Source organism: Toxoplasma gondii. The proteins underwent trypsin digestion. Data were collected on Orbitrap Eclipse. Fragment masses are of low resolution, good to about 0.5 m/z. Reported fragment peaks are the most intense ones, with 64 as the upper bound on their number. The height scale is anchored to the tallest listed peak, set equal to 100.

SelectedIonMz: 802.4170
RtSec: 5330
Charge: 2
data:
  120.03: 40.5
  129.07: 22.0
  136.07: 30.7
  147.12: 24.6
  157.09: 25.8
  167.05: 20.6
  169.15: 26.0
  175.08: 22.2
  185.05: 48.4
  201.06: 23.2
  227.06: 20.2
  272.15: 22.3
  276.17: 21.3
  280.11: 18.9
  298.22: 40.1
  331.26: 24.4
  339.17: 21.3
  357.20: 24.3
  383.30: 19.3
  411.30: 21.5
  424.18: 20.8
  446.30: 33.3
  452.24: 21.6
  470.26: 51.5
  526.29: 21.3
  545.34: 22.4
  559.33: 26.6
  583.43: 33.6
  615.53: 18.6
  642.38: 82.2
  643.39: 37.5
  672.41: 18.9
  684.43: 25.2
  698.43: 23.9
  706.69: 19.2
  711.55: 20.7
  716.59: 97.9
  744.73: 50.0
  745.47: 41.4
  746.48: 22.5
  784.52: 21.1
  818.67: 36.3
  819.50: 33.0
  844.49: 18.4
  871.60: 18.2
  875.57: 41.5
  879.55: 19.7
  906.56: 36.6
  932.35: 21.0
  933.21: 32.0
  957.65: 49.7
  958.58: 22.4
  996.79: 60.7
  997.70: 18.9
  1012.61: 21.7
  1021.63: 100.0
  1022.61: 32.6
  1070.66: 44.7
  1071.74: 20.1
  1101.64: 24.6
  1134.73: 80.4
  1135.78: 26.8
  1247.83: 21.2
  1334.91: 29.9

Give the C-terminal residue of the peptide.
K, that is, lysine.

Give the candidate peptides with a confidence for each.
GDPSLLDSM[+15.9949]ILDLAK - 99%

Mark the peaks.
- 147.12: y1
- 331.26: y3
- 446.30: y4
- 559.33: y5
- 672.41: y6
- 819.50: y7
- 906.56: y8
- 1021.63: y9
- 1134.73: y10
- 1247.83: y11
- 1334.91: y12
- 716.59: y13²⁺
- 357.20: b4
- 470.26: b5
- 583.43: b6
- 698.43: b7
- 932.35: b9
- 615.53: y11-H2O²⁺
- 339.17: b4-H2O
- 452.24: b5-H2O
- 1022.61: y9 isotope
- 1135.78: y10 isotope

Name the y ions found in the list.
y1, y3, y4, y5, y6, y7, y8, y9, y10, y11, y12 and y13.